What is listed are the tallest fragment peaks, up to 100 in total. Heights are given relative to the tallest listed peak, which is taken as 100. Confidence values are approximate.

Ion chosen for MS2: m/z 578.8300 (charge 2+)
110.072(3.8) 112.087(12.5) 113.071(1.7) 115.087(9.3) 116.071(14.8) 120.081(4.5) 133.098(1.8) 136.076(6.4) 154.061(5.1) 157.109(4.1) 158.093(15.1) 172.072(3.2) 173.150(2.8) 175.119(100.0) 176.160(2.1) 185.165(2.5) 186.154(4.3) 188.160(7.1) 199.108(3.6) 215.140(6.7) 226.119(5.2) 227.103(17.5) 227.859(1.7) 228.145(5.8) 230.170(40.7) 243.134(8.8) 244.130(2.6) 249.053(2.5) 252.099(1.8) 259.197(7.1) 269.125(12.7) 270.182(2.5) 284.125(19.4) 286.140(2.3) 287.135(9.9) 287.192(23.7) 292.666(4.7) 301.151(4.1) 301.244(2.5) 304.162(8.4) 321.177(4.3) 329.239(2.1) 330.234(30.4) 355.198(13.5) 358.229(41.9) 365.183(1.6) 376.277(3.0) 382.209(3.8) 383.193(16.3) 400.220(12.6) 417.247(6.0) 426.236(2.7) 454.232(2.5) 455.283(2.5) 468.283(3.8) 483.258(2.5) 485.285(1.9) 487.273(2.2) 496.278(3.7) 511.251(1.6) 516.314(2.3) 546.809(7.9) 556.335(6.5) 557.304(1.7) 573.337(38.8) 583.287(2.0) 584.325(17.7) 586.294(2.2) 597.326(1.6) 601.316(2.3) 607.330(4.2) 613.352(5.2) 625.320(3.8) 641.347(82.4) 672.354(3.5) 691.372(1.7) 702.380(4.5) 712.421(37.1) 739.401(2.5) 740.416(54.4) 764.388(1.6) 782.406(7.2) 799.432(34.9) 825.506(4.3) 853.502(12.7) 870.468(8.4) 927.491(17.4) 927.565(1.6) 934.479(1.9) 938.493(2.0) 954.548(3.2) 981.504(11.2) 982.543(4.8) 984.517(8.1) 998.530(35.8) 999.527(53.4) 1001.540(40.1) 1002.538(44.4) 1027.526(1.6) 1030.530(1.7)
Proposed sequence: (tmt)-GAPEGVLER (0.99)
Elemental formula: C47[13C]4H86N13[15N]O16
Monoisotopic mass: 1155.6451 Da
Explained intensity: 63%
Bonds covered: 8 of 8
Neutral mass: 1155.645 Da
Fragment assignments: 175.119 [y1], 304.162 [y2], 417.247 [y3], 516.314 [y4], 573.337 [y5], 702.380 [y6], 799.432 [y7], 400.220 [y7 2+], 870.468 [y8], 287.192 [b1], 358.229 [b2], 455.283 [b3], 584.325 [b4], 641.347 [b5], 740.416 [b6], 853.502 [b7], 982.543 [b8], 157.109 [y1-H2O], 158.093 [y1-NH3], 287.135 [y2-NH3], 782.406 [y7-NH3], 259.197 [a1], 330.234 [a2], 613.352 [a5], 712.421 [a6], 825.506 [a7], 954.548 [a8], 199.108 [int. PE-CO], 215.140 [int. LE-CO], 227.103 [int. PE], 243.134 [int. LE], 270.182 [int. GVL], 284.125 [int. PEG], 286.140 [int. EGV], 383.193 [int. PEGV], 496.278 [int. PEGVL], 625.320 [int. PEGVLE], 112.087 [R-NH3 immonium], 230.170 [cleaved tag]

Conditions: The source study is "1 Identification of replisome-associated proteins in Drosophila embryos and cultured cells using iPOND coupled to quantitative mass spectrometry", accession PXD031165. Source organism: Drosophila melanogaster. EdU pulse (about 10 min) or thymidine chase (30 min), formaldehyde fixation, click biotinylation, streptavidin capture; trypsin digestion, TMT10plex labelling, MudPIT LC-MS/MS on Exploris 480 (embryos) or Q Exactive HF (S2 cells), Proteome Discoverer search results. Protease used: trypsin. For these spectra the fragmentation method was HCD.